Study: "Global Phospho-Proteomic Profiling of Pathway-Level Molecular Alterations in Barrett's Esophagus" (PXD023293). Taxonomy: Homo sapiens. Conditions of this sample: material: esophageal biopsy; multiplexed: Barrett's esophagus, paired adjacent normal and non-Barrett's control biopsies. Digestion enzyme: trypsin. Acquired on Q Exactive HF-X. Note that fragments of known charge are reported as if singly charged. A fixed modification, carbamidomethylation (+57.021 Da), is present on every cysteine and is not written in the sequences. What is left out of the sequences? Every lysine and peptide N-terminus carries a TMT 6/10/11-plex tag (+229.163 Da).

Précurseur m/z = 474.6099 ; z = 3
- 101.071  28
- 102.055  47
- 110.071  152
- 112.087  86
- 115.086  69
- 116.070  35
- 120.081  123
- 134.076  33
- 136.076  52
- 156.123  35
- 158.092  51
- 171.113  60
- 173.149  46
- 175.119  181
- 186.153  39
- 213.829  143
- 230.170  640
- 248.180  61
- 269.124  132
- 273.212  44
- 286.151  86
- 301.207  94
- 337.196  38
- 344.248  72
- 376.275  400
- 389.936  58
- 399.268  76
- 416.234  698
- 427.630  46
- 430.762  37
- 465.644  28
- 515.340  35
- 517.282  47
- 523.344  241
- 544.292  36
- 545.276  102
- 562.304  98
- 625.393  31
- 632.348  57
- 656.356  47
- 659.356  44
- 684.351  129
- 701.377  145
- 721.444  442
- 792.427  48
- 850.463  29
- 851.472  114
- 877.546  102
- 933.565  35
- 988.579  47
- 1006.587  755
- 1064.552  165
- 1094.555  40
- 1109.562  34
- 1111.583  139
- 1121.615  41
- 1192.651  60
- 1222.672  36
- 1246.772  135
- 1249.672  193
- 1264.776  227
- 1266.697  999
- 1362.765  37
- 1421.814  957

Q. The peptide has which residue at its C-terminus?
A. It is lysine (K).

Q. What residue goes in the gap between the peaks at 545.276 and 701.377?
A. A gap of 156.101 fits arginine (R), residue mass 156.101.

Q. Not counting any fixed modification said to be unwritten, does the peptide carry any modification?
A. No, none.

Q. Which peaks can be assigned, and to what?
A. 102.055 imm(E) | 112.087 imm(R-NH3) | 120.081 imm(F) | 230.170 tag ion | 273.212 a1 | 301.207 b1 | 376.275 y1 | 416.234 b2 | 430.762 y5-NH3++ | 517.282 a3 | 523.344 y2 | 545.276 b3 | 684.351 b4-NH3 | 701.377 b4 | 721.444 y4 | 877.546 y5 | 988.579 y6-H2O | 1006.587 y6 | 1121.615 y7 | 1421.814 prec

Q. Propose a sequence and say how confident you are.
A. ADERPTFK, confident

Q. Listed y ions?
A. y1, y2, y4, y5, y6 and y7.

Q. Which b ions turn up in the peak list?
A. b1, b2, b3 and b4.

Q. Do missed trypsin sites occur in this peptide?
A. None were missed.